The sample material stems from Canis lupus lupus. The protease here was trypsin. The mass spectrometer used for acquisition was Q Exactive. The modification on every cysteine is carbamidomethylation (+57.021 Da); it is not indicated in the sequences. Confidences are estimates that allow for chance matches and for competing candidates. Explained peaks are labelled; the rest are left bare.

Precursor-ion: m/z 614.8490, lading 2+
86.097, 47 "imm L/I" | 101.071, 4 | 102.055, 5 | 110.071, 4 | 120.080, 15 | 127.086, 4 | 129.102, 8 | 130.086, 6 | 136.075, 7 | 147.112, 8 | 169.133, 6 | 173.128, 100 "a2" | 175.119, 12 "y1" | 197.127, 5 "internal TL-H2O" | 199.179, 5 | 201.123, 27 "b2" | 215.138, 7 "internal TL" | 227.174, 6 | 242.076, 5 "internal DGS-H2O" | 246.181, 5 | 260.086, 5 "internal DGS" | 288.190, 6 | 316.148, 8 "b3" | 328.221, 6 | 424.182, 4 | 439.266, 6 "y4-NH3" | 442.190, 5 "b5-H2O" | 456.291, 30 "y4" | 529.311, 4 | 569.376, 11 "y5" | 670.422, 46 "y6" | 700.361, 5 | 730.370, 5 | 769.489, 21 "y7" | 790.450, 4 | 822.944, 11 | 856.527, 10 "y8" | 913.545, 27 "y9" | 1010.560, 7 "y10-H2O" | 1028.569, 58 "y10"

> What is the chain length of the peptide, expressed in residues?
Length: 12 residues.

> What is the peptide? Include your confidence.
SIDGSVTLPLAR, high, 99%

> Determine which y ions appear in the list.
y1, y4, y5, y6, y7, y8, y9 and y10.

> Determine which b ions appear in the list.
b2 and b3.

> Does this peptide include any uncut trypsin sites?
There are none.

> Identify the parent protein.
Endoplasmic reticulum transmembrane helix translocase (ATP13A1, A0A8P0TQU5), residues 788 to 799.